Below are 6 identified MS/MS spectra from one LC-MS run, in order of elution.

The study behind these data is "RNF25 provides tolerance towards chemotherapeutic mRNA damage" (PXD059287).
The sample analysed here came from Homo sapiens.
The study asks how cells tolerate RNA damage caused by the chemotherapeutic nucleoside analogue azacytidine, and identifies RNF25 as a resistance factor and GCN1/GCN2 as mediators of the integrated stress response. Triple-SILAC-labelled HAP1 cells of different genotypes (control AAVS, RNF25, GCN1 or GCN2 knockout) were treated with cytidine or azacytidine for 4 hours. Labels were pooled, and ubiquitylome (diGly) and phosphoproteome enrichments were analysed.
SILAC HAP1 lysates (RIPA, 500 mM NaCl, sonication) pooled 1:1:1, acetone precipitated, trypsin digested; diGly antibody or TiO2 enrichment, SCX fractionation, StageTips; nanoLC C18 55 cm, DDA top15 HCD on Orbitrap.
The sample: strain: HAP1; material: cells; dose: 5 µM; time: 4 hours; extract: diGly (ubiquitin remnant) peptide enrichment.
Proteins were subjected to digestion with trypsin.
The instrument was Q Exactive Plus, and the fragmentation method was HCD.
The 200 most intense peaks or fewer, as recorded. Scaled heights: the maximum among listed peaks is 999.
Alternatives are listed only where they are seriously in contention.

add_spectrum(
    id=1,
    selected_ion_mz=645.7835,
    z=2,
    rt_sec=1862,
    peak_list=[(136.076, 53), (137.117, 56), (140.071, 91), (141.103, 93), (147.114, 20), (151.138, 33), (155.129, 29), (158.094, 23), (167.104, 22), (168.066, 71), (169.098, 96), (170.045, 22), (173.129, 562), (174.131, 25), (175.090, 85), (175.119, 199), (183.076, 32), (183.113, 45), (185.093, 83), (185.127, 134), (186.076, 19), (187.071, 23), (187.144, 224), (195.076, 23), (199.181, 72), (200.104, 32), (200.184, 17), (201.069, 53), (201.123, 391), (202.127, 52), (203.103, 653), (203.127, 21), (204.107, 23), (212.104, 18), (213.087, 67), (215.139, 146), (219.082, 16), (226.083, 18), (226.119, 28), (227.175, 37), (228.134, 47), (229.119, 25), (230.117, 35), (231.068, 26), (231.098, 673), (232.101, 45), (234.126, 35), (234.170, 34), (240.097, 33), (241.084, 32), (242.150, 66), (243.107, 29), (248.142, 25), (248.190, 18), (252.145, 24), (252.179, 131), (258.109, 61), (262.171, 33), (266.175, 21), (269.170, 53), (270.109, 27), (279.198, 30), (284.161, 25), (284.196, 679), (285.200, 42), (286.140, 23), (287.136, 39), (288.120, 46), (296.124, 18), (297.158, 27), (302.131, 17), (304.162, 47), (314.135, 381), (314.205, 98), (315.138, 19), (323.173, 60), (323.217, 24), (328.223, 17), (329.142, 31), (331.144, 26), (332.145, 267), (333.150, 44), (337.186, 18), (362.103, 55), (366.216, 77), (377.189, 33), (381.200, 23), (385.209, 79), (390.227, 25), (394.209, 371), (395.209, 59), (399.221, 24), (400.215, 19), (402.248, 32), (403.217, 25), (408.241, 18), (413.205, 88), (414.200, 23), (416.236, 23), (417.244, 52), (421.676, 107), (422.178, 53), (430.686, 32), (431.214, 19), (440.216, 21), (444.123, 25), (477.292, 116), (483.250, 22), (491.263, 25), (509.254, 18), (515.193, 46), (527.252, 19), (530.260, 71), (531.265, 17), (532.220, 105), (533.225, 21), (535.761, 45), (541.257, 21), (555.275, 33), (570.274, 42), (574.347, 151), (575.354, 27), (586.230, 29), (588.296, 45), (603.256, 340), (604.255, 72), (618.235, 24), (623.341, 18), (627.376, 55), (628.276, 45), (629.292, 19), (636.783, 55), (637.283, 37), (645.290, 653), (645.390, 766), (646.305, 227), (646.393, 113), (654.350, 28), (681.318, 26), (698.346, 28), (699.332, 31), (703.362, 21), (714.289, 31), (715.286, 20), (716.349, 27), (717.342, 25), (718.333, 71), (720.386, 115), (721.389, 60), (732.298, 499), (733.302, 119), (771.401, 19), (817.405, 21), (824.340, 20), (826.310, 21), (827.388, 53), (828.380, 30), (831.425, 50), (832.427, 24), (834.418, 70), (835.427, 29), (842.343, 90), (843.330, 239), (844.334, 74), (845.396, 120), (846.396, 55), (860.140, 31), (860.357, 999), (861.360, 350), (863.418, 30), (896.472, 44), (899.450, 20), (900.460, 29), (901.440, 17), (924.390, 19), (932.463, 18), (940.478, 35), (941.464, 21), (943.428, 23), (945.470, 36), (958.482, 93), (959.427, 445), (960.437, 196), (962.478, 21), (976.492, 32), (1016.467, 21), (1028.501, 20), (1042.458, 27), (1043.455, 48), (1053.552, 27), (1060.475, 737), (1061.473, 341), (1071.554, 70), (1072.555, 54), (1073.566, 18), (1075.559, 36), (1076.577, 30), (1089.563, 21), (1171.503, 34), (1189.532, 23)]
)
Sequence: TETVQEAC[+125.0477]ER, 90%
Protein match: DNA fragmentation factor subunit alpha (DFFA, O00273)
Position in protein: 282-291
Peak identities:
y1-NH3 158.094
internal-TV-CO 173.129
internal-TV-CO isotope 174.131
y1 175.119
internal-TV-H2O 183.113
internal-TV 201.123
internal-TV isotope 202.127
a2 203.103
a2 isotope 204.107
b2-H2O 213.087
internal-VQ 228.134
b2 231.098
b2 isotope 232.101
internal-QE-H2O 240.097
internal-QE 258.109
y2-NH3 287.136
y2 304.162
b3-H2O 314.135
b3-H2O isotope 315.138
b3 332.145
b3 isotope 333.150
a4 403.217
b4-H2O 413.205
y6-H2O^2 421.676
y6-H2O^2 isotope 422.178
y6^2 430.686
b4 431.214
y3-NH3 515.193
y3 532.220
y3 isotope 533.225
b5-H2O 541.257
y4-NH3 586.230
y4 603.256
y4 isotope 604.255
precursor-H2O^2 636.783
precursor-H2O^2 isotope 637.283
y5-H2O 714.289
y5-H2O isotope 715.286
y5 732.298
y5 isotope 733.302
y6-H2O 842.343
y6-NH3 843.330
y6-NH3 isotope 844.334
y6 860.357
y6 isotope 861.360
y7 959.427
y7 isotope 960.437
y8-H2O 1042.458
y8-NH3 1043.455
y8 1060.475
y8 isotope 1061.473
y9-H2O 1171.503

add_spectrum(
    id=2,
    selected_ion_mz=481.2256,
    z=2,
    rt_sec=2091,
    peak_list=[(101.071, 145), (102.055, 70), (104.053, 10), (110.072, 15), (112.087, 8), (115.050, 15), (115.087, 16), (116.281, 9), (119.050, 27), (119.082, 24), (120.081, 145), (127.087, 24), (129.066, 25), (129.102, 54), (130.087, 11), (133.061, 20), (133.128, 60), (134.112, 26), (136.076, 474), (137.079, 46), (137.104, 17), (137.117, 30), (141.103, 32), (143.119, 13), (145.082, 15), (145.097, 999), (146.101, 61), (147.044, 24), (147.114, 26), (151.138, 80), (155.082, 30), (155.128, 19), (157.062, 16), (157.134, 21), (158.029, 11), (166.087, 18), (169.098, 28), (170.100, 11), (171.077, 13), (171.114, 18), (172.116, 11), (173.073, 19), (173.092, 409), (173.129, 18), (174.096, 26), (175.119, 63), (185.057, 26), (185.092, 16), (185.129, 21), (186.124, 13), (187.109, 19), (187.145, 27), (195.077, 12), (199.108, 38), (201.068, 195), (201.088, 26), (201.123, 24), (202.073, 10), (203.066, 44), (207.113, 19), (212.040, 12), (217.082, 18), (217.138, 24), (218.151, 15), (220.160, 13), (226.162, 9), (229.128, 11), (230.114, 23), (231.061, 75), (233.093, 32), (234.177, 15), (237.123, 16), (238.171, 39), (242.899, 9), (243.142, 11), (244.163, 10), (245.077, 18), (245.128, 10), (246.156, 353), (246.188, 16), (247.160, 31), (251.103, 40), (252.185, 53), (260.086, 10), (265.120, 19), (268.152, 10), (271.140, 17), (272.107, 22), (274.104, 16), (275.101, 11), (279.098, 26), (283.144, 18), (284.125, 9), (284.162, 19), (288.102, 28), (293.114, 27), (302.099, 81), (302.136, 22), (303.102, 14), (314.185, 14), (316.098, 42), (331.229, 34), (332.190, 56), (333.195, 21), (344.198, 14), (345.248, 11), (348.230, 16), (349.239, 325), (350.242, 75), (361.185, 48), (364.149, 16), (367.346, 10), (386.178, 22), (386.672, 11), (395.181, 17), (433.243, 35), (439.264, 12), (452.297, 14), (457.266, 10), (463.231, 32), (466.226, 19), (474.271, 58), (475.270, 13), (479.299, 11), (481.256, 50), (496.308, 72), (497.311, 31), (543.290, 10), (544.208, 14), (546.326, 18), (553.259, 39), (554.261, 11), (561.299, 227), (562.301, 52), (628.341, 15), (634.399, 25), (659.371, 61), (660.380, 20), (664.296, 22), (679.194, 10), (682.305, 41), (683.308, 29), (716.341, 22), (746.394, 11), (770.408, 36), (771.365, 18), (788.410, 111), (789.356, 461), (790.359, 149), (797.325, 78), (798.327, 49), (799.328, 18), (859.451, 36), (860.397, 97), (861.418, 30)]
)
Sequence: TAC[+125.0477]SLDAR, 90%
Protein match: NELL2-interacting cell ontogeny regulator 1 (NICOL1, Q5BLP8)
Position in protein: 67-74
Peak identities:
imm. R-NH3 112.087
a2 145.097
a2 isotope 146.101
b2-H2O 155.082
b2 173.092
internal-SL-CO 173.129
b2 isotope 174.096
y1 175.119
internal-SL 201.123
y2-NH3 229.128
y2 246.156
y2 isotope 247.160
internal-C[+125.0477]S-CO 288.102
internal-C[+125.0477]S 316.098
y3 361.185
y6-H2O^2 386.178
y6-NH3^2 386.672
y6^2 395.181
y4 474.271
y4 isotope 475.270
y5-H2O 543.290
internal-C[+125.0477]SLD 544.208
y5 561.299
y5 isotope 562.301
y6 789.356
y6 isotope 790.359
y7 860.397

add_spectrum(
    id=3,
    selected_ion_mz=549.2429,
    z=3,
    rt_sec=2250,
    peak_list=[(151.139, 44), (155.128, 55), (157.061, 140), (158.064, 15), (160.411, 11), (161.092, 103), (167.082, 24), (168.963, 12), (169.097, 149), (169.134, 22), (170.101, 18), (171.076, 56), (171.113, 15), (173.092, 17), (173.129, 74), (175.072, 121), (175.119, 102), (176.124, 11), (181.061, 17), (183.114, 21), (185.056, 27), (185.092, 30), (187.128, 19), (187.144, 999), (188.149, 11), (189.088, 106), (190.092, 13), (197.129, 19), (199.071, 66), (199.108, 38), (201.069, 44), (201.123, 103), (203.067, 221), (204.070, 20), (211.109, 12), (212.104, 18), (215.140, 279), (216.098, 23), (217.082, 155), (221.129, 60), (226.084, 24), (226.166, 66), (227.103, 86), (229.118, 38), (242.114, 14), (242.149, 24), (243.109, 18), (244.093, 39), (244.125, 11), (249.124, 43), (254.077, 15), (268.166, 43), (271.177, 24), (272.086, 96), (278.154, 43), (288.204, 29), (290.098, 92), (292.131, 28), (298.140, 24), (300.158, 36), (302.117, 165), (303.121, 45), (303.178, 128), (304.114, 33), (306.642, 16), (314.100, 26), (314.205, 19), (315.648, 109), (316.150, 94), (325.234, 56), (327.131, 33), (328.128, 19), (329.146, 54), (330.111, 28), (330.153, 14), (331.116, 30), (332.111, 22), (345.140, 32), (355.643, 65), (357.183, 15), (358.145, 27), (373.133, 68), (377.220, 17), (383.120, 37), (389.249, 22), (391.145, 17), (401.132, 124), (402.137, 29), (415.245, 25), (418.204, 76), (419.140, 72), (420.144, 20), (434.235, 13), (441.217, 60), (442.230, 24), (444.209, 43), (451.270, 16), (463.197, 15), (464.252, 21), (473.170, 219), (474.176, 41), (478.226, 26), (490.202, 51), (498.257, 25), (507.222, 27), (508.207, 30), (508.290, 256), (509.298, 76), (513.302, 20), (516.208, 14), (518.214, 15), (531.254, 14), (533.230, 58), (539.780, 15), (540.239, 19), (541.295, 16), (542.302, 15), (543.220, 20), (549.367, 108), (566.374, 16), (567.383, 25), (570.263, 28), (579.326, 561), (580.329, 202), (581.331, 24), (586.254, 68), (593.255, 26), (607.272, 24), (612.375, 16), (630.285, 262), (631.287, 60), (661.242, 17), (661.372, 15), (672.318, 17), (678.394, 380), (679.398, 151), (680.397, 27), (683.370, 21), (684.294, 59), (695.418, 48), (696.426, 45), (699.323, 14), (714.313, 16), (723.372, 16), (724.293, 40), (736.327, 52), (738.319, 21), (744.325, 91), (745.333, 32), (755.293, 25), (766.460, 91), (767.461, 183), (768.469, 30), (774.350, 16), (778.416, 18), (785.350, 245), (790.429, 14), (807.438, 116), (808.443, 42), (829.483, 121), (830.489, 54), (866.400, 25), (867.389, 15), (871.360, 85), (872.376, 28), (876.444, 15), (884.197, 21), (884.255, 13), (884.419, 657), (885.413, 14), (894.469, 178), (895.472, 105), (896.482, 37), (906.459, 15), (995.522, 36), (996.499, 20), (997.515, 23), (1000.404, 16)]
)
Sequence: TSPEMDIQNPDDGAR, 90%
Monoisotopic mass: 1644.7050 Da
Precursor error: +1.2 ppm
Protein match: Proliferation marker protein Ki-67 (MKI67, P46013)
Position in protein: 3127-3141
Residues the ladder does not order: T1-S2, P3-D6, G13-A14
Peak identities:
a2 161.092
b2-H2O 171.076
y1 175.119
y1 isotope 176.124
b2 189.088
b2 isotope 190.092
y3 303.178
y6-H2O^2 306.642
y6^2 315.648
y4 418.204
y5-NH3 516.208
y5 533.230
y11-H2O^2 607.272
y6 630.285
y6 isotope 631.287
b6 661.242
y7 744.325
y7 isotope 745.333
y8 872.376
Probable second peptide in the scan: SDSEVAGYIR/2 at m/z 548.77, with b2 203.067, y2 288.204, b3 290.098, b4 419.140, y3 451.270, y4 508.290, y5 579.326, y6 678.394, y7 807.438, y8 894.469

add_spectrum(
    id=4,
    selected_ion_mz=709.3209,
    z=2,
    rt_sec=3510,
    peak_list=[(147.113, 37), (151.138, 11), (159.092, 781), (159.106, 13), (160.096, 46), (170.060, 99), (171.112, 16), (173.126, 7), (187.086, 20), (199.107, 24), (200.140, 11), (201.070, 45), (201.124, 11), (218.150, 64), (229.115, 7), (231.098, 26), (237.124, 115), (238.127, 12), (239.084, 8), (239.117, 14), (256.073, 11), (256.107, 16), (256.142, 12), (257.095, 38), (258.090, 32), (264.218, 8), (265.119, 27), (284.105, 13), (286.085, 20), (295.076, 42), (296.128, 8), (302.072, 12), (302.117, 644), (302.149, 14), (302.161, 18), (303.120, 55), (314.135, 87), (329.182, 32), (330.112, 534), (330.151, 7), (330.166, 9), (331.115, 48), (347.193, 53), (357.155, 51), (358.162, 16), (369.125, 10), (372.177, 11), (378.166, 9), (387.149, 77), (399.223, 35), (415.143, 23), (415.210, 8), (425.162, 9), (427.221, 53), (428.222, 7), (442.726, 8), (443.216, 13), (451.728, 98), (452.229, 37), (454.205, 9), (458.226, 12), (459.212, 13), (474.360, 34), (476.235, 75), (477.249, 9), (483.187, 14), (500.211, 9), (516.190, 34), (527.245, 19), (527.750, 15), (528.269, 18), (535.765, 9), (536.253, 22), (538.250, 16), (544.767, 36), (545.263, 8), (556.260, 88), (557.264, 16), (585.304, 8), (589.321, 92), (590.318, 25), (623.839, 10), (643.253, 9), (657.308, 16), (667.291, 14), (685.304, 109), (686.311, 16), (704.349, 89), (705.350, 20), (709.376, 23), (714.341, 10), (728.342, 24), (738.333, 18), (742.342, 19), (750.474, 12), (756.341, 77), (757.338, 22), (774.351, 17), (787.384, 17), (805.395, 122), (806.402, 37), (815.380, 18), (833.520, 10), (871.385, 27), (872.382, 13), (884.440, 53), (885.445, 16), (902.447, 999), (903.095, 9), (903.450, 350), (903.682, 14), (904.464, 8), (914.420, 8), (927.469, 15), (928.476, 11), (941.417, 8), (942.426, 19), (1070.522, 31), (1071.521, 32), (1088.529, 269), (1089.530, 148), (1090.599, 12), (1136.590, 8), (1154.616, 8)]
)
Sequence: TC[+125.0477]WPTDLEEAK, 90%
Protein match: Exportin-5 (XPO5, Q9HAV4)
Position in protein: 735-745
Peak identities:
y1 147.113
imm. W 159.092
imm. W isotope 160.096
internal-PT-CO 171.112
internal-PT 199.107
y2-H2O 200.140
y2-NH3 201.124
y2 218.150
a2 302.117
a2 isotope 303.120
internal-PTD 314.135
y3-H2O 329.182
b2 330.112
y3-NH3 330.166
b2 isotope 331.115
y3 347.193
internal-DLE 358.162
internal-LEE 372.177
internal-C[+125.0477]W-CO 387.149
internal-C[+125.0477]W 415.143
internal-PTDL 427.221
internal-PTDL isotope 428.222
y8-H2O^2 442.726
y8-NH3^2 443.216
y8^2 451.728
y8^2 isotope 452.229
y4-H2O 458.226
y4-NH3 459.212
y4 476.235
internal-WPTD 500.211
b3 516.190
y9-H2O^2 535.765
y9-NH3^2 536.253
y9^2 544.767
internal-PTDLE 556.260
internal-PTDLE isotope 557.264
y5 589.321
internal-PTDLEE 685.304
internal-PTDLEE isotope 686.311
y6 704.349
y6 isotope 705.350
y7-H2O 787.384
y7 805.395
y7 isotope 806.402
y8-H2O 884.440
y8-H2O isotope 885.445
y8 902.447
y8 isotope 903.450
y9-H2O 1070.522
y9-H2O isotope 1071.521
y9 1088.529
y9 isotope 1089.530

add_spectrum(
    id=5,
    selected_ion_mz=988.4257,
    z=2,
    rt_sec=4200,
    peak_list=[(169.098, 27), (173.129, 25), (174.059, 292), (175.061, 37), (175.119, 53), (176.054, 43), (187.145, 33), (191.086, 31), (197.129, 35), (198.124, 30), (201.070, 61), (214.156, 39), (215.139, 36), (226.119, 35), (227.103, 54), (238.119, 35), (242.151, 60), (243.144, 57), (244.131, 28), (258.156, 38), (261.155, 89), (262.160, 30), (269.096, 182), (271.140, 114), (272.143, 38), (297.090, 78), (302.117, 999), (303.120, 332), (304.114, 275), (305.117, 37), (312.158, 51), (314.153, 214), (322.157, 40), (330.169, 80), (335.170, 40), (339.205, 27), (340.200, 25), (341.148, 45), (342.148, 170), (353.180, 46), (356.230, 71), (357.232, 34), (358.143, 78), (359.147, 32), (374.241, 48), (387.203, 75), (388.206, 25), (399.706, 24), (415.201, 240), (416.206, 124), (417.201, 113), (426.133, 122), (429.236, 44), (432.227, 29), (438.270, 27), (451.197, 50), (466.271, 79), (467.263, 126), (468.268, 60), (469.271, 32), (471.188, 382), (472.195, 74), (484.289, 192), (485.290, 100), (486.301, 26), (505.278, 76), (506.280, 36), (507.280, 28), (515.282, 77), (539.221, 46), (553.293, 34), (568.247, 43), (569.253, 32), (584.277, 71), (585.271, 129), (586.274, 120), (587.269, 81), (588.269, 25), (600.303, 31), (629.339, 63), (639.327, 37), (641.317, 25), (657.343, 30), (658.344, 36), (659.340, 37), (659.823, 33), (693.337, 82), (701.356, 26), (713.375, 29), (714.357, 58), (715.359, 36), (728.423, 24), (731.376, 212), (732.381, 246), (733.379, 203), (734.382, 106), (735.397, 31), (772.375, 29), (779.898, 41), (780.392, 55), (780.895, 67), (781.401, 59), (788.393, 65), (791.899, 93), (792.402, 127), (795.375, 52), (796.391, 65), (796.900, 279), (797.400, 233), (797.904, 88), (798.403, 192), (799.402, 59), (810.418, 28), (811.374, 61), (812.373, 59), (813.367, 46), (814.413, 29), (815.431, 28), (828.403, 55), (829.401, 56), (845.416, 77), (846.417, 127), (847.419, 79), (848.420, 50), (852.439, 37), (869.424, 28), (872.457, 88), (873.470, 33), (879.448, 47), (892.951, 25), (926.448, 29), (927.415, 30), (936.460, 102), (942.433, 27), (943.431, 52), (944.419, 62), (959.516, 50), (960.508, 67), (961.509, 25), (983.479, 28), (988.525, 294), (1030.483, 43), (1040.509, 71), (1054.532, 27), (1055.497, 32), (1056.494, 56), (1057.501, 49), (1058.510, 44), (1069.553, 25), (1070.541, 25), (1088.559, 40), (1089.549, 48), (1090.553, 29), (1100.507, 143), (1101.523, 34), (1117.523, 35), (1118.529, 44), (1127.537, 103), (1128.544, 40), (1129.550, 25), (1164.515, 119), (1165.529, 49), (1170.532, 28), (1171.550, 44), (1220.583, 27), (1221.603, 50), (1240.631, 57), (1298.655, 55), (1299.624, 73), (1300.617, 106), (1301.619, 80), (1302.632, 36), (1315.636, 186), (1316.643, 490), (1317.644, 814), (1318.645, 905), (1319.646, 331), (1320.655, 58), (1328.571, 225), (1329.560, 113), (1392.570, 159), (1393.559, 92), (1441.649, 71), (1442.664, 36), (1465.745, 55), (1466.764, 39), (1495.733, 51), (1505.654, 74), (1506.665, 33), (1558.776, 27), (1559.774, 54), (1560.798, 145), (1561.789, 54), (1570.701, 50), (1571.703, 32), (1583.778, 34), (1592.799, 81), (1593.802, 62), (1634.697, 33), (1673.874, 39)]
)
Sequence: C[+125.0477]IELC[+125.0477]C[+125.0477]GSVK[+114.0429]EM[+15.9949]R, 90%
Protein match: Sodium/potassium-transporting ATPase subunit alpha-1 (ATP1A1, P05023)
Position in protein: 459-471
Peak identities:
y1 175.119
a1 201.070
y2-CH4SO 258.156
a2 314.153
y2 322.157
b2 342.148
y3 451.197
b3 471.188
b3 isotope 472.195
b4 584.277
y4-CH4SO 629.339
y4 693.337
y5 792.402
y7-CH4SO 872.457
y7 936.460
y8 1164.515
y9-CH4SO 1328.571
y9 1392.570
y10-CH4SO 1441.649
y10-CH4SO isotope 1442.664
y10 1505.654
y10 isotope 1506.665
y11-CH4SO 1570.701
y11-CH4SO isotope 1571.703
y11 1634.697

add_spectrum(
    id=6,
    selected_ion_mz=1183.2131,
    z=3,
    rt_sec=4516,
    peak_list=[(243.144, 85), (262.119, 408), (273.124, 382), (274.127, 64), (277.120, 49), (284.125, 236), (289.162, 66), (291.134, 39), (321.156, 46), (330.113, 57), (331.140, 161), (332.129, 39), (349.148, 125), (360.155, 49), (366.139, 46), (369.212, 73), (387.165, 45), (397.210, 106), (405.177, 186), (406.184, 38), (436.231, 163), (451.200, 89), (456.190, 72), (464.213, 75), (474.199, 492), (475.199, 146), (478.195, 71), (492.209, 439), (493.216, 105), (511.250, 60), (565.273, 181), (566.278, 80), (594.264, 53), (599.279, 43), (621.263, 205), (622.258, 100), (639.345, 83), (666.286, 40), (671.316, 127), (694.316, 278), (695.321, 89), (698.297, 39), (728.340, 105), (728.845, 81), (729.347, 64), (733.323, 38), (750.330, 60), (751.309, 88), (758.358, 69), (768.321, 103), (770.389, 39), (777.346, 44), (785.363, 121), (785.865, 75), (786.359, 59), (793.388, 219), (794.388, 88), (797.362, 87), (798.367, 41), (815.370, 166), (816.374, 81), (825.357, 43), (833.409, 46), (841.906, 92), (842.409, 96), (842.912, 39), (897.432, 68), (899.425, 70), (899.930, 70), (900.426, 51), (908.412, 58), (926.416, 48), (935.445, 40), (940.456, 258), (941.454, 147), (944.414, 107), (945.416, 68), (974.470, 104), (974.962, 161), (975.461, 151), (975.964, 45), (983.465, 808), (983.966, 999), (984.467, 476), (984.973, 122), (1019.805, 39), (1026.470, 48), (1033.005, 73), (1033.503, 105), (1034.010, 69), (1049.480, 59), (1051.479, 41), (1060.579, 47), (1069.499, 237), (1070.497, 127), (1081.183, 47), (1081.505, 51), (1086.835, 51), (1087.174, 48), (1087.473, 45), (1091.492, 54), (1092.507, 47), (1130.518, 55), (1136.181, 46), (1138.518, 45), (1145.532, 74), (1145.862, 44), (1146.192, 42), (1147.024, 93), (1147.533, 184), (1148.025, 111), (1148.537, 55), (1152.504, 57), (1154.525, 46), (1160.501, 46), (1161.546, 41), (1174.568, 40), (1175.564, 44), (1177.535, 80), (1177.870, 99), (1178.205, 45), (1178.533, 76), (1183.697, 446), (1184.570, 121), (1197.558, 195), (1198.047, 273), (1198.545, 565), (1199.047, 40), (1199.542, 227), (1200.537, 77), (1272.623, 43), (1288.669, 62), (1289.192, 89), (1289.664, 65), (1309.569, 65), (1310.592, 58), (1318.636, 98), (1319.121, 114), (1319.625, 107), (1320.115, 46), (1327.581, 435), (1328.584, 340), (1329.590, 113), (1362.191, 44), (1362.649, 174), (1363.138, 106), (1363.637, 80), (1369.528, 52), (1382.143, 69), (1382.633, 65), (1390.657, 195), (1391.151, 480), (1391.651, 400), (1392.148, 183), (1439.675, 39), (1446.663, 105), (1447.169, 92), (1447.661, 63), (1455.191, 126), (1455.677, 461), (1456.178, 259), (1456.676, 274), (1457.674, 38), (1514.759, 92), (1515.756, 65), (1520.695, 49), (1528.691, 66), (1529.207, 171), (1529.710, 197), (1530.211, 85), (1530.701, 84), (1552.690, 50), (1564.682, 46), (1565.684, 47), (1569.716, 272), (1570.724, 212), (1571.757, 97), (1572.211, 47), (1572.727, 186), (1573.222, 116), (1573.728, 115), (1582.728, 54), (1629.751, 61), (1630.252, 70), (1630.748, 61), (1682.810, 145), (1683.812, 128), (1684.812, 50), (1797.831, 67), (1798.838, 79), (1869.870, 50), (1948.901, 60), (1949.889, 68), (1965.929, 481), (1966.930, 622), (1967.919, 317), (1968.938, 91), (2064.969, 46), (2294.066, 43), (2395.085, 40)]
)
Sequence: [+42.0106]-TFNSFEGSK[+114.0429]TC[+125.0477]VPADINKEEEFVEEFNR, 90%
Protein match: E3 ubiquitin-protein ligase XIAP (XIAP, P98170)
Position in protein: 2-29
Peak identities:
internal-NK 243.144
internal-FN 262.119
b2-H2O 273.124
b2-H2O isotope 274.127
internal-FE 277.120
internal-PAD 284.125
y2 289.162
b2 291.134
internal-TC[+125.0477] 330.113
b3-H2O 387.165
internal-PADI 397.210
b3 405.177
b3 isotope 406.184
y3 436.231
a4 464.213
b4-H2O 474.199
b4-H2O isotope 475.199
internal-NSFE 478.195
b4 492.209
b4 isotope 493.216
internal-PADIN 511.250
y4 565.273
y4 isotope 566.278
b5-H2O 621.263
b5-NH3 622.258
internal-PADINK 639.345
internal-K[+114.0429]TC[+125.0477]V 671.316
y5 694.316
y5 isotope 695.321
y11^2 728.340
y11^2 isotope 728.845
y11^2 2nd isotope 729.347
b6 768.321
y12^2 785.363
y12^2 isotope 785.865
y6 793.388
y6 isotope 794.388
y13^2 841.906
y13^2 isotope 842.409
y13^2 2nd isotope 842.912
y14^2 899.425
y14^2 isotope 899.930
y14^2 2nd isotope 900.426
y15-NH3^2 926.416
y7 940.456
y7 isotope 941.454
y16-H2O^2 974.470
y16-NH3^2 974.962
y16-NH3^2 isotope 975.461
y16-NH3^2 2nd isotope 975.964
y16^2 983.465
y16^2 isotope 983.966
y16^2 2nd isotope 984.467
y16^2 3rd isotope 984.973
y17^2 1033.005
y17^2 isotope 1033.503
y17^2 2nd isotope 1034.010
y8-H2O 1051.479
y8 1069.499
y8 isotope 1070.497
y18-NH3^2 1138.518
y18^2 1147.024
y18^2 isotope 1147.533
y18^2 2nd isotope 1148.025
y18^2 3rd isotope 1148.537
b9 1154.525
precursor-NH3^3 1177.535
precursor-NH3^3 isotope 1177.870
precursor-NH3^3 2nd isotope 1178.205
precursor-NH3^3 3rd isotope 1178.533
y19^2 1197.558
y9 1198.545
y9 isotope 1199.542
y9 2nd isotope 1200.537
y10-H2O 1309.569
y20^2 1318.636
y10 1327.581
y10 isotope 1328.584
y10 2nd isotope 1329.590
y22-NH3^2 1382.143
y22-NH3^2 isotope 1382.633
y22^2 1390.657
y22^2 isotope 1391.151
y22^2 2nd isotope 1391.651
y22^2 3rd isotope 1392.148
y23-NH3^2 1446.663
y23-NH3^2 isotope 1447.169
y23-NH3^2 2nd isotope 1447.661
y23^2 1455.191
y11 1455.677
y11 isotope 1456.676
y11 2nd isotope 1457.674
y24^2 1528.691
y12-NH3 1552.690
b12-H2O 1564.682
b12-H2O isotope 1565.684
y12 1569.716
y12 isotope 1570.724
y25^2 1572.211
y13 1682.810
y13 isotope 1683.812
y13 2nd isotope 1684.812
y14 1797.831
y14 isotope 1798.838
y16-NH3 1948.901
y16-NH3 isotope 1949.889
y16 1965.929
y16 isotope 1966.930
y16 2nd isotope 1967.919
y16 3rd isotope 1968.938
y17 2064.969